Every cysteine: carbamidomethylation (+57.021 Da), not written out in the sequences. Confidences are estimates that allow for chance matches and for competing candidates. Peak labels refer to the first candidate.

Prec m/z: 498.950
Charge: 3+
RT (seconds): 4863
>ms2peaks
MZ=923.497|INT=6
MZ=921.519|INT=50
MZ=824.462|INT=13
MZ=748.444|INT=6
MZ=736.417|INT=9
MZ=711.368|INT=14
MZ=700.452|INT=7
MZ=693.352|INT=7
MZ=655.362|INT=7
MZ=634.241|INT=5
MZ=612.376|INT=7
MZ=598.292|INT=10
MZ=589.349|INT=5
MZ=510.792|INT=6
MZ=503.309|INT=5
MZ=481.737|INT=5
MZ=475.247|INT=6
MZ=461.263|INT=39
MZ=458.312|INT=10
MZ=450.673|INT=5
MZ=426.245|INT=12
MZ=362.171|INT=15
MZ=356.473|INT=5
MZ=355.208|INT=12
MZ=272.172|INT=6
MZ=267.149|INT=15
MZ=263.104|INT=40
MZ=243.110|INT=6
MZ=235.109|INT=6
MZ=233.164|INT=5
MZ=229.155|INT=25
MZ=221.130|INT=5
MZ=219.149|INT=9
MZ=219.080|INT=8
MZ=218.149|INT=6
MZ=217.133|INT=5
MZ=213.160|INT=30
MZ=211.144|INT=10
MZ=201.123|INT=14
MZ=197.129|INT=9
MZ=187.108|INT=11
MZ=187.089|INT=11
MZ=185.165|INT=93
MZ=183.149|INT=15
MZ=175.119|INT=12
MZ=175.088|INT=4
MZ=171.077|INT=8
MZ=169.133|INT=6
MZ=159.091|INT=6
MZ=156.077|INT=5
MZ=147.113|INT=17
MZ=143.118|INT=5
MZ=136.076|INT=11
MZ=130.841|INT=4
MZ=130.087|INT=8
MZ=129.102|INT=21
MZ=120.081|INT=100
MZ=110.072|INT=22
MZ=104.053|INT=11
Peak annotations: immonium H 110.072 | immonium F 120.081 | y1-H2O 129.102 | y1-NH3 130.087 | y1 147.113 | internal-VP-CO 169.133 | internal-PL-CO 183.149 | a2 185.165 | internal-VP 197.129 | y2-NH3 201.123 | internal-PL 211.144 | b2 213.160 | y2 218.149 | internal-FD-CO 235.109 | internal-FD 263.104 | y3 355.208 | internal-VFD 362.171 | y8^2+ 461.263 | b4 475.247 | y9^2+ 510.792 | y5 598.292 | y6 711.368 | y7 824.462 | y8 921.519
Peptide candidates:
1) LVFDVPLLNEHAK (prob. 99%)
Mods: none; Matched intensity: 67%; Cleavages seen: 9 of 12; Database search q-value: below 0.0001; Source protein: Ryanodine receptor 2 (Ryr2, E9Q401); Location: 2591-2603; Protein's organism: Mus musculus; Observed mass: 1493.828 Da; Residues whose order the peaks leave open: L1-V2, F3-D4, N9-E10

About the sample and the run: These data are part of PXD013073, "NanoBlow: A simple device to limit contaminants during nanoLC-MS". Biological source: Mus musculus. Sample conditions: material: brain tryptic digest; dose: 100 ng peptide injected. Digested with trypsin. Instrument used: Q Exactive. Fragmentation used: HCD.